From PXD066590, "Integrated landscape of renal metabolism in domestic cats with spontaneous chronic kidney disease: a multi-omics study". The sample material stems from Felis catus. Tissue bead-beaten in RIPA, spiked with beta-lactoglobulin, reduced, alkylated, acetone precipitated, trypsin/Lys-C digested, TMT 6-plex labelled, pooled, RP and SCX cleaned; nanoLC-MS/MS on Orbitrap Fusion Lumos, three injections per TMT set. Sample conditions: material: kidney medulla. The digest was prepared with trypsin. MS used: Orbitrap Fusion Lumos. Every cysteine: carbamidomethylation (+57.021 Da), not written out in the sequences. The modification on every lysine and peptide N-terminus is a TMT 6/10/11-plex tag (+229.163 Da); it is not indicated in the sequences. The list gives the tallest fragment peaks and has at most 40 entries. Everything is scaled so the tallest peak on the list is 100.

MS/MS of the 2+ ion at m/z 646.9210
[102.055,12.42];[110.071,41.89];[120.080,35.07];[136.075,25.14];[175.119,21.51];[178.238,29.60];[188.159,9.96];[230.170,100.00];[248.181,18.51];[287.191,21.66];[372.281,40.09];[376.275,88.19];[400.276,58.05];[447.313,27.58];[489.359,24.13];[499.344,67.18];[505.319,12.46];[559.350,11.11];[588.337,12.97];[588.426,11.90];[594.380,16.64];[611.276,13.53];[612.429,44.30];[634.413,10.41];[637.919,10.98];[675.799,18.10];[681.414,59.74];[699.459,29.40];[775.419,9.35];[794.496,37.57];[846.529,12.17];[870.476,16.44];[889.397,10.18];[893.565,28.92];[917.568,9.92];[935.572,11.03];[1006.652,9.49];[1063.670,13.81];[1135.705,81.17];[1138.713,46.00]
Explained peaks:
whole tag	230.170
y1	376.275
b3	499.344
y4	681.414
b2	400.276
b4	612.429
a2	372.281
y5	794.496
imm. F	120.080
b5	699.459
y6	893.565
y2	447.313
b1	287.191
y3	594.380
b6	846.529
p-H2O^2	637.919
b7	917.568
y7	1006.652
Suggested sequence: GIVISFAK
Chance of being right: 99%
Other possibilities: nothing close
Modified residues: only the fixed ones; Formula: C56[13C]8H107N11[15N]2O14; From protein: Peroxisomal bifunctional enzyme (EHHADH, A0ABI8A615); Protein positions: 394-401; Species: Felis catus